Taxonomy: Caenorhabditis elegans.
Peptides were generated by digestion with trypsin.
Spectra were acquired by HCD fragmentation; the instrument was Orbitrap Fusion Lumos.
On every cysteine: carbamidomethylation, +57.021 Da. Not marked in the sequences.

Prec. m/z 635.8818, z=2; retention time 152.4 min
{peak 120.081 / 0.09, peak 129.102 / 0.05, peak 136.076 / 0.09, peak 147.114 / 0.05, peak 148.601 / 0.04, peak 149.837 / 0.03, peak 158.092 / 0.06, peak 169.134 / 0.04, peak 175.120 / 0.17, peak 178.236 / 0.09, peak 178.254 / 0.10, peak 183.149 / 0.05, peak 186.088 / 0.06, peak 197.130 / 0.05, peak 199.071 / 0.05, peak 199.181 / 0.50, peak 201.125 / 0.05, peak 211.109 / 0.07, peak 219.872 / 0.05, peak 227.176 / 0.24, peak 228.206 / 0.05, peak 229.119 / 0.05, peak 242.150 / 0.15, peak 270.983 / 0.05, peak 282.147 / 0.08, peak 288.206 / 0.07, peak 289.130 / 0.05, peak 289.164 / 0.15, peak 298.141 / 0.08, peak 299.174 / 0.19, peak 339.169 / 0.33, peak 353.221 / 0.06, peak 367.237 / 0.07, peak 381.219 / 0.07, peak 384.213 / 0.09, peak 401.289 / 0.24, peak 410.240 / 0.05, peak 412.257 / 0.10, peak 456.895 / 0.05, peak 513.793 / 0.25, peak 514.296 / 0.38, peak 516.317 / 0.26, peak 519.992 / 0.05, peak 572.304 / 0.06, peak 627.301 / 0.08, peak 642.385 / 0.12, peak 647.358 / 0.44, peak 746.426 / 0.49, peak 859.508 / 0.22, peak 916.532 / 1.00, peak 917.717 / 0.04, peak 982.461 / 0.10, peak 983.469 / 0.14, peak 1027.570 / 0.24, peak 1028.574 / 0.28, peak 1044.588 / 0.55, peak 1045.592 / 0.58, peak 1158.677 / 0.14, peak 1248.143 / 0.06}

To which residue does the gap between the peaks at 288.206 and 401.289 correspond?
Peak-to-peak difference 113.083; matches leucine or isoleucine (L/I), residue mass 113.084.

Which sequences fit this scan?
ILQGLVMDILR [99%]

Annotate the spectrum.
175.120 (y1) | 288.206 (y2) | 401.289 (y3) | 516.317 (y4) | 647.358 (y5) | 746.426 (y6) | 859.508 (y7) | 916.532 (y8) | 1044.588 (y9) | 227.176 (b2) | 412.257 (b4) | 158.092 (y1-NH3) | 1027.570 (y9-NH3) | 513.793 (y9-H2O++) | 199.181 (a2) | 186.088 (internal-QG) | 201.125 (internal-DI-CO) | 229.119 (internal-DI) | 242.150 (internal-LQ) | 299.174 (internal-LQG) | 1028.574 (y9-NH3 isotope) | 1045.592 (y9 isotope)

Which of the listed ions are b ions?
b2 and b4.

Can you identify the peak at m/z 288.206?
m/z 288.206 is labelled y2, which refers to the last 2 residues (LR), charge 1+.